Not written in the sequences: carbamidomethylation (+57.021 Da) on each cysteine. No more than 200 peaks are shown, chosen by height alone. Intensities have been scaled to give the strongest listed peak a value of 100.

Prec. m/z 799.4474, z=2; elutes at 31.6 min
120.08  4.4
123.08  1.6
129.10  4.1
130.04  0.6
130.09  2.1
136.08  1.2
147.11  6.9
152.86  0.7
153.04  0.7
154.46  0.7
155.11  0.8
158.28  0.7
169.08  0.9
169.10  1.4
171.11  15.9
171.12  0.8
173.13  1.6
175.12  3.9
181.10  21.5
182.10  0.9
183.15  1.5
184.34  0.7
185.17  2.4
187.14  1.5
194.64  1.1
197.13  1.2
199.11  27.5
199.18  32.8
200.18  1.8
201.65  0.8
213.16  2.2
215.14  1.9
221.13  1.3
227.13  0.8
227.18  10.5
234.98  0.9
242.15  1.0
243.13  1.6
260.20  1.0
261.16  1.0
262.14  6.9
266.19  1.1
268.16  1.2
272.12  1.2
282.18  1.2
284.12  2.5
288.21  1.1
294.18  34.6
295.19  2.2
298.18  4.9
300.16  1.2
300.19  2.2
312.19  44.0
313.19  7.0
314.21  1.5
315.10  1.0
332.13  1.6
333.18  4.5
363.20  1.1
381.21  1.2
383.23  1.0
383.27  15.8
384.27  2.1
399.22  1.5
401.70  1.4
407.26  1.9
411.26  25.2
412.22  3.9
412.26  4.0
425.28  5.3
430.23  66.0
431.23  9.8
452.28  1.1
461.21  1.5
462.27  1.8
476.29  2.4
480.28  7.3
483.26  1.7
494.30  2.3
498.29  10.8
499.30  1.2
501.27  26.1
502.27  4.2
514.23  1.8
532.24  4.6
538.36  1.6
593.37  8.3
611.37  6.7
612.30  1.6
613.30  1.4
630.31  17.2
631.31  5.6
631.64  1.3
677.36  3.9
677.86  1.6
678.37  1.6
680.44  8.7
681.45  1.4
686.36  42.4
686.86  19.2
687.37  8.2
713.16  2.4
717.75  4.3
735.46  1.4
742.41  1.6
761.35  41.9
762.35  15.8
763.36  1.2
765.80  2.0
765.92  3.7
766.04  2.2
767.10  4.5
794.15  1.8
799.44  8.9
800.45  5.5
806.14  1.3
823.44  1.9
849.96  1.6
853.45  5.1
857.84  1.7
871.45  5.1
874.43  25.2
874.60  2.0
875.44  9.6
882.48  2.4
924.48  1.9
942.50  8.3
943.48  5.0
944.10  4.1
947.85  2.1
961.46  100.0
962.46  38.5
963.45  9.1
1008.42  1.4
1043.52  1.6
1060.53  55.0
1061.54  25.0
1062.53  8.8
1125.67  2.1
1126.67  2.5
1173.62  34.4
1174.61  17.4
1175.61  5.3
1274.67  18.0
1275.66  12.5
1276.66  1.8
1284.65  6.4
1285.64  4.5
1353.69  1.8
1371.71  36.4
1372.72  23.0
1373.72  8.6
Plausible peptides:
1. LIPTLVSIMQ[+0.9840]APADK, confident, 99%
Explained intensity: 83%
Bonds covered: 13 of 14
Protein match: Importin-9 (IPO9, Q96P70)
Residues: 647-661
Species: Homo sapiens
Stretches of unproven order: none
Peak labels: [(129.10, "y1-H2O+"), (130.09, "y1-NH3+"), (147.11, "y1+"), (169.10, "internal AP"), (171.11, "internal PT-CO"), (181.10, "internal PT-H2O"), (182.10, "internal PT-H2O 13C"), (185.17, "internal LV-CO"), (187.14, "internal TL-CO"), (197.13, "internal TL-H2O"), (199.11, "internal PT"), (199.18, "a2+"), (200.18, "a2+ 13C"), (213.16, "internal LV"), (215.14, "internal TL"), (227.18, "b2+"), (262.14, "y2+"), (282.18, "internal LVS-H2O"), (284.12, "internal PAD"), (294.18, "internal IPT-H2O"), (295.19, "internal IPT-H2O 13C"), (300.19, "internal LVS"), (312.19, "internal IPT"), (313.19, "internal IPT 13C"), (314.21, "internal TLV"), (332.13, "internal MQ[+0.9840]A"), (333.18, "y3+"), (407.26, "b4-H2O+"), (411.26, "internal PTLV"), (412.22, "y4-H2O+"), (412.26, "internal PTLV 13C"), (425.28, "b4+"), (430.23, "y4+"), (431.23, "internal VSIM"), (461.21, "internal SIMQ[+0.9840]"), (483.26, "y5-H2O+"), (498.29, "internal PTLVS"), (499.30, "internal PTLVS 13C"), (501.27, "y5+"), (502.27, "y5+ 13C"), (538.36, "b5+"), (611.37, "internal PTLVSI"), (612.30, "y6-H2O+"), (630.31, "y6+"), (631.31, "y6+ 13C"), (677.36, "y13-H2O++"), (677.86, "y13-H2O++ 13C"), (686.36, "y13++"), (686.86, "y13++ 13C"), (687.37, "y13++ 13C2"), (761.35, "y7+"), (762.35, "y7+ 13C"), (763.36, "y7+ 13C2"), (799.44, "precursor++"), (874.43, "y8+"), (875.44, "y8+ 13C"), (961.46, "y9+"), (962.46, "y9+ 13C"), (1060.53, "y10+"), (1061.54, "y10+ 13C"), (1062.53, "y10+ 13C2"), (1173.62, "y11+"), (1174.61, "y11+ 13C"), (1175.61, "y11+ 13C2"), (1274.67, "y12+"), (1275.66, "y12+ 13C"), (1276.66, "y12+ 13C2"), (1371.71, "y13+"), (1372.72, "y13+ 13C"), (1373.72, "y13+ 13C2")]

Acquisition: Organism(s): Homo sapiens. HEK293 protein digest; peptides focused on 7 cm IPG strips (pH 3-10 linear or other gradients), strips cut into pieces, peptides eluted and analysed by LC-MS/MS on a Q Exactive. Sample conditions: run type: fraction series; strain: HEK293; material: cells; fraction: 14. Proteins were digested with trypsin. Fragmentation: HCD.